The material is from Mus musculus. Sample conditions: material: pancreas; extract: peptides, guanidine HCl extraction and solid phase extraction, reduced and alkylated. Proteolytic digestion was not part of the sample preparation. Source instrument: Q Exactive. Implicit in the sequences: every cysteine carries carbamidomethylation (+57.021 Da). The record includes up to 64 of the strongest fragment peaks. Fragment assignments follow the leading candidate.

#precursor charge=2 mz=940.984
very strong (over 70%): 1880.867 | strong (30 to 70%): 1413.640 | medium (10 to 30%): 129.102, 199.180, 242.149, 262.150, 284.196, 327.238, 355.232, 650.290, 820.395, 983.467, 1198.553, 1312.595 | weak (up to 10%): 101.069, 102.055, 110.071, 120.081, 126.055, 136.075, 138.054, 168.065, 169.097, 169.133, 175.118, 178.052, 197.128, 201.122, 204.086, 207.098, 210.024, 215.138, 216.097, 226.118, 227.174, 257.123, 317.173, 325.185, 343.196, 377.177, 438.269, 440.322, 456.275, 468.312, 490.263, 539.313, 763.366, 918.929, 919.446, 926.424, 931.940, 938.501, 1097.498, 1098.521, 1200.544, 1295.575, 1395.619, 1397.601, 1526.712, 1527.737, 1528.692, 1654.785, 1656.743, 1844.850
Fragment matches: y1 +R at 175.118; y2 +S at 262.150; y3 +D at 377.177; y4 +L at 490.263; y5 +C at 650.290; y6 +I at 763.366; y7 +G at 820.395; y8 +Y at 983.467; y9 +N at 1097.498; y10 +T at 1198.553; y11 +N at 1312.595; y12 +T at 1413.640; y13 +I at 1526.712; y15 +GA at 1654.785; b2 +II at 227.174; b3 +G at 284.196; b4 +A at 355.232; b5 +I at 468.312; y11-NH3 at 1295.575; y12-H2O at 1395.619; a2 at 199.180; a4 at 327.238; a5 at 440.322; IT-H2O internal at 197.128; IT internal at 215.138; TN internal at 216.097; IGA internal at 242.149; GAIT internal at 343.196; imm. Y at 136.075
Best hit: IIGAITNTNYGICLDSR (confidence 99%)
PTMs: only the fixed ones
Molecular formula: C80H133N23O27S
Matched intensity: 56%
Protein match: Colipase (Clps, Q9CQC2)
Species: Mus musculus
Observed mass: 1879.953 Da
Residues whose order the peaks leave open: none